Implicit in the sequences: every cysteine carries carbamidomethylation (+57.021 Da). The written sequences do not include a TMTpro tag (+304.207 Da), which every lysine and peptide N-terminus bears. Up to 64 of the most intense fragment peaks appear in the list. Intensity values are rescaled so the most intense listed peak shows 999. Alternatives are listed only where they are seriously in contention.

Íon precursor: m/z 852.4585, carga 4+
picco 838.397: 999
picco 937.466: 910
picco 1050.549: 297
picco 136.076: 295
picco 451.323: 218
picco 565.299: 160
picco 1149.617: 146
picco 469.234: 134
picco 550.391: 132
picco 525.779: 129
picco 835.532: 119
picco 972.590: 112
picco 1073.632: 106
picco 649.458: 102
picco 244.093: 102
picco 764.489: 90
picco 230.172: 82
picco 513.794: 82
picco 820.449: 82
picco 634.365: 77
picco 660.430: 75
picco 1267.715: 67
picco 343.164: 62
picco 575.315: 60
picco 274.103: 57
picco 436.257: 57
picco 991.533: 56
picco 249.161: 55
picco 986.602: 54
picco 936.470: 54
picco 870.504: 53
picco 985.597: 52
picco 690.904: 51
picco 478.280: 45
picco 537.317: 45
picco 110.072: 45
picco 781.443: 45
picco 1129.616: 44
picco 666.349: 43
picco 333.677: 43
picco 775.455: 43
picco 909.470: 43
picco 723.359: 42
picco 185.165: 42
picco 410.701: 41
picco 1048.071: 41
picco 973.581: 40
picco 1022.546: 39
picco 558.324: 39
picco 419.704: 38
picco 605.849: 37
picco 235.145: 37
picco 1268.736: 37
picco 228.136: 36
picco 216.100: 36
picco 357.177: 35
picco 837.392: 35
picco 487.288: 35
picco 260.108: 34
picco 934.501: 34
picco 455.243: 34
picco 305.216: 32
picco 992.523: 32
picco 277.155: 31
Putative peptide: METGDVIVYINEVCVLGHTHADVVK
Certainty: near certain, 99%
Monoisotopic mass: 3405.7922 Da
Precursor mass error: +3.7 ppm
Matched intensity: 78%
Backbone bonds with an ion: 21 of 24
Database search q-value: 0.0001
Measured neutral mass: 3405.805 Da
Stretches of unproven order: G4-D5, E12-V13, C14-V15
Marked peaks:
- y1, 451.323
- y2, 550.391
- y3, 649.458
- y4, 764.489
- y5, 835.532
- y6, 972.590
- y7, 1073.632
- y7++, 537.317
- y8++, 605.849
- y9, 1267.715
- y9++, 634.365
- y10++, 690.904
- y12++, 820.449
- y14++, 934.501
- y15++, 991.533
- y16++, 1048.071
- y17++, 1129.616
- b1, 436.257
- b2, 565.299
- b3, 666.349
- b5, 838.397
- b6, 937.466
- b7, 1050.549
- b8, 1149.617
- y6-NH3++, 478.280
- a6, 909.470
- internal-NE-CO, 216.100
- internal-IN, 228.136
- internal-NE, 244.093
- internal-YI-CO, 249.161
- internal-VC, 260.108
- internal-TGD, 274.103
- internal-YI, 277.155
- internal-NEV, 343.164
- internal-INE, 357.177
- H immonium, 110.072
- Y immonium, 136.076
- cleaved tag, 305.216

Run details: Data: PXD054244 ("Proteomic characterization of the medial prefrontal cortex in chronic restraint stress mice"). Sample origin: Mus musculus. The sample: material: medial prefrontal cortex. The proteins had been digested by trypsin. Spectrometer: Orbitrap Fusion Lumos.